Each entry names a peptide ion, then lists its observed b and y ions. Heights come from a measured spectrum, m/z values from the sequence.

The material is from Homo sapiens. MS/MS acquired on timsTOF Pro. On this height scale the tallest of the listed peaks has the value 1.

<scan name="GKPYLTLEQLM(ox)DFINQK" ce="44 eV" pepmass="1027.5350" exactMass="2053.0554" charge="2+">
<mzs>186.124 275.171 283.176 389.214 446.240 502.298 559.324 649.367 660.372 764.394 773.456 902.498 911.429 1024.513 1030.557 1152.572 1281.614 1394.698 1495.746 1552.772 1608.830 1665.856</mzs>
<intensities>1.000 0.545 0.614 0.784 0.898 0.818 0.489 0.341 0.795 0.886 0.295 0.648 0.511 0.602 0.330 0.455 0.398 0.693 0.591 0.125 0.114 0.250</intensities>
<label>"b2" "y2" "b3" "y3" "b4" "y4" "b5" "y5" "b6" "y6" "b7" "b8" "y7" "y8" "b9" "y9" "y10" "y11" "y12" "b13" "y13" "b14"</label>
</scan>

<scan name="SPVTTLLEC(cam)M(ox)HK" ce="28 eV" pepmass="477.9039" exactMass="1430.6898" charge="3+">
<mzs>284.160 284.172 360.644 385.208 431.207 473.728 486.256 524.252 591.238 624.310 720.280 833.364 946.448 1047.496</mzs>
<intensities>0.463 1.000 0.091 0.777 0.421 0.562 0.479 0.620 0.331 0.818 0.240 0.529 0.107 0.339</intensities>
<label>"b3" "y2" "y5(2+)" "b4" "y3" "y7(2+)" "b5" "y8(2+)" "y4" "y10(2+)" "y5" "y6" "y7" "y8"</label>
</scan>

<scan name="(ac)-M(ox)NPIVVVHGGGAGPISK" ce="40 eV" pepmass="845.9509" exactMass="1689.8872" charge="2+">
<mzs>190.053 234.145 304.096 401.149 444.282 501.303 514.233 572.340 613.301 629.362 686.383 712.370 743.405 811.438 880.464 948.497 979.532 1078.600 1177.669 1387.806</mzs>
<intensities>0.253 0.465 0.613 0.451 0.423 0.331 0.669 0.085 1.000 0.077 0.521 0.514 0.528 0.099 0.437 0.092 0.430 0.669 0.648 0.190</intensities>
<label>"b1" "y2" "b2" "b3" "y4" "y5" "b4" "y6" "b5" "y7" "y8" "b6" "y9" "b7" "y10" "b8" "y11" "y12" "y13" "y15"</label>
</scan>

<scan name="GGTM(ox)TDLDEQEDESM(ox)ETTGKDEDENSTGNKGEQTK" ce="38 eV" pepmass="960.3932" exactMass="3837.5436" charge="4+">
<mzs>216.098 363.133 431.225 464.181 579.208 582.286 690.378 692.292 704.321 807.319 861.442 936.362 962.490 1158.001 1201.517 1266.038 1323.551 1338.500 1437.532 1452.102</mzs>
<intensities>0.949 0.643 0.684 0.245 0.439 0.704 0.531 0.827 0.398 0.367 0.296 0.347 0.245 1.000 0.551 0.316 0.449 0.275 0.296 0.592</intensities>
<label>"b3" "b4" "y8(2+)" "b5" "b6" "y11(2+)" "y6" "b7" "y13(2+)" "b8" "y8" "b9" "y9" "y21(2+)" "y22(2+)" "y23(2+)" "y24(2+)" "b24(2+)" "b13" "y26(2+)"</label>
</scan>

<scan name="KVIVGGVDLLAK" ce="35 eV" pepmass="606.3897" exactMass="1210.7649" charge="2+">
<mzs>218.150 331.234 341.255 440.323 444.318 497.345 554.366 559.345 653.434 715.435 768.461 772.456 871.525 881.545 984.609 994.630 1065.667 1083.677</mzs>
<intensities>0.266 0.297 0.391 0.891 0.328 0.547 0.797 0.078 0.273 0.086 0.172 0.898 1.000 0.562 0.398 0.477 0.164 0.430</intensities>
<label>"y2" "y3" "b3" "b4" "y4" "b5" "b6" "y5" "b7" "y7" "b8" "y8" "y9" "b9" "y10" "b10" "b11" "y11"</label>
</scan>

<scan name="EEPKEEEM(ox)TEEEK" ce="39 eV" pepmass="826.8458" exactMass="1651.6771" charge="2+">
<mzs>259.092 484.240 635.288 742.325 871.368 911.366 1040.409 1169.451 1248.494</mzs>
<intensities>1.000 0.797 0.536 0.681 0.797 0.145 0.145 0.623 0.652</intensities>
<label>"b2" "b4" "y5" "b6" "b7" "y7" "y8" "y9" "b10"</label>
</scan>

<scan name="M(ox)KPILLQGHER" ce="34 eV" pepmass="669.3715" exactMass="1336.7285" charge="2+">
<mzs>276.138 304.162 373.190 486.274 498.242 599.359 626.300 712.443 739.385 840.501 852.469 965.553 1062.605 1163.624</mzs>
<intensities>0.519 0.398 0.331 0.406 0.301 0.075 0.609 0.195 0.782 0.316 0.857 0.195 1.000 0.391</intensities>
<label>"b2" "y2" "b3" "b4" "y4" "b5" "y5" "b6" "y6" "b7" "y7" "y8" "y9" "b10"</label>
</scan>

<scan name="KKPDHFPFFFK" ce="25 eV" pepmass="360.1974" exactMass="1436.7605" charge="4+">
<mzs>257.197 294.181 354.250 377.206 425.732 441.250 469.277 588.318 606.336 685.371 753.404 832.439</mzs>
<intensities>0.732 0.814 0.500 1.000 0.442 0.186 0.372 0.145 0.529 0.343 0.203 0.134</intensities>
<label>"b2" "y2" "b3" "b6(2+)" "b7(2+)" "y3" "b4" "y4" "b5" "y5" "b6" "y6"</label>
</scan>

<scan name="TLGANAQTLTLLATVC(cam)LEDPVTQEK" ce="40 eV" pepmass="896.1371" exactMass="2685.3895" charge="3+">
<mzs>272.160 276.155 343.198 351.195 404.214 408.709 457.241 505.262 528.278 529.772 604.330 609.787 656.336 659.321 701.383 709.845 757.384 816.410 870.468 945.452 965.514 971.516 1058.536 1084.600 1115.585 1197.684 1218.567 1268.721 1317.635 1369.769 1418.683 1489.720</mzs>
<intensities>0.184 0.376 0.325 0.424 0.100 0.354 0.398 0.469 0.177 0.273 0.136 0.406 0.266 0.170 1.000 0.310 0.148 0.746 0.443 0.365 0.214 0.085 0.229 0.232 0.144 0.144 0.491 0.041 0.085 0.129 0.089 0.085</intensities>
<label>"b3" "y2" "b4" "y6(2+)" "y3" "y7(2+)" "b5" "y4" "b6" "y9(2+)" "y5" "y10(2+)" "b7" "y11(2+)" "y6" "y12(2+)" "b8" "y7" "b9" "y8" "y17(2+)" "b10" "y9" "b11" "y20(2+)" "b12" "y10" "b13" "y11" "b14" "y12" "y13"</label>
</scan>

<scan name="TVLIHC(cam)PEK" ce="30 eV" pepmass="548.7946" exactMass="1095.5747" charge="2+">
<mzs>201.123 276.155 314.207 373.208 427.292 533.239 564.350 670.298 724.381 783.382 821.434 896.466 950.476 995.534</mzs>
<intensities>0.442 0.361 0.365 0.335 0.258 0.446 0.369 1.000 0.047 0.648 0.043 0.537 0.163 0.047</intensities>
<label>"b2" "y2" "b3" "y3" "b4" "y4" "b5" "y5" "b6" "y6" "b7" "y7" "b8" "y8"</label>
</scan>